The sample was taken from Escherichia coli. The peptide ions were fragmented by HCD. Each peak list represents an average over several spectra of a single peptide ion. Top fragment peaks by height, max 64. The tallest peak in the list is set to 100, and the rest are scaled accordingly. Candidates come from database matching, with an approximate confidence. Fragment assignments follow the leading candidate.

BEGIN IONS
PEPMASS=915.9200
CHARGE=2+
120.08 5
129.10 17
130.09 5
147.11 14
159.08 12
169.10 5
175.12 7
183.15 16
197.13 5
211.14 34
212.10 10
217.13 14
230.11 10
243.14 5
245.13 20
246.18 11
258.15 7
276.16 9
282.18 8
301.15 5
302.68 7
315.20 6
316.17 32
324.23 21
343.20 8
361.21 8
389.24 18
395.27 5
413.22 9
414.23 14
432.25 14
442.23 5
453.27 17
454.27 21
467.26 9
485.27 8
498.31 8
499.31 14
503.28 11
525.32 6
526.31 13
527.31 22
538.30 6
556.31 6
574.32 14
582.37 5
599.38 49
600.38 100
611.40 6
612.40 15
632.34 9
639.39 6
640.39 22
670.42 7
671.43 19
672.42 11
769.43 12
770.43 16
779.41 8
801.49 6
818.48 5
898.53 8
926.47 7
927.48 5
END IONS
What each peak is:
| m/z | ion |
|---|---|
| 147.11 | y1 |
| 389.24 | y3 |
| 632.34 | y6 |
| 779.41 | y7 |
| 926.47 | y8 |
| 159.08 | b2 |
| 230.11 | b3 |
| 129.10 | y1-H2O |
| 130.09 | y1-NH3 |
| 212.10 | b3-H2O |
| 120.08 | F immonium |
| 927.48 | y8 13C |
Candidate sequences:
1. TGAQDGDM[Oxidation]IFFGADNKK - highly likely, 90%
Backbone bonds with an ion: 7 of 16 | Stretches of unproven order: T1-G2, Q4-I9, G12-D14, N15-K16